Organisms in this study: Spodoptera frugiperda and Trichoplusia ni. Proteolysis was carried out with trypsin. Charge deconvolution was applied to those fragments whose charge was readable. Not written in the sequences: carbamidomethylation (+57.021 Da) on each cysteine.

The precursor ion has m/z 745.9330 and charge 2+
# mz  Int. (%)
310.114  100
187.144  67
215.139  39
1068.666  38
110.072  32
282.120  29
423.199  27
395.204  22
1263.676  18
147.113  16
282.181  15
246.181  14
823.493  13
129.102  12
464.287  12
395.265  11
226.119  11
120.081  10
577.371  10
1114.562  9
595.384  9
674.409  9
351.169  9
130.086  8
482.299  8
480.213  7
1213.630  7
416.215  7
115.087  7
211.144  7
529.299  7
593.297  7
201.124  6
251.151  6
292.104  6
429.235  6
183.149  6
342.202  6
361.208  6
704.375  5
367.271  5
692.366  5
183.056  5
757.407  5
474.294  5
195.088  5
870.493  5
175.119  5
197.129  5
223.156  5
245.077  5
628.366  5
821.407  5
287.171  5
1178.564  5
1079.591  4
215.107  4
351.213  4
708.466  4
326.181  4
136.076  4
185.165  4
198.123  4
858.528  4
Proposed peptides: {"N[Deamidated]GHLPLAISLIDVK": "firm, 98%"}
Modified residues: deamidation on N1
Elemental formula: C68H115N17O20
Calculated mass: 1489.8504 Da
Intensity explained: 51%
Bonds covered: 9 of 13
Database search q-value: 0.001
Measured neutral mass: 1489.851 Da
Order taken from the database: N1-H3, P5-L6, S9-L10
Peak identities: y1 (147.113), y2 (246.181), y3 (361.208), y4 (474.294), y6 (674.409), y8 (858.528), y10 (1068.666), b3 (310.114), b4 (423.199), b7 (704.375), y1-H2O (129.102), y1-NH3 (130.086), b3-H2O (292.104), a3 (282.120), a4 (395.204), PLA internal (282.181), LID internal (342.202), LPLA internal (395.265), SLID internal (429.235), PLAIS internal (482.299), PLAISL internal (595.384), imm H (110.072)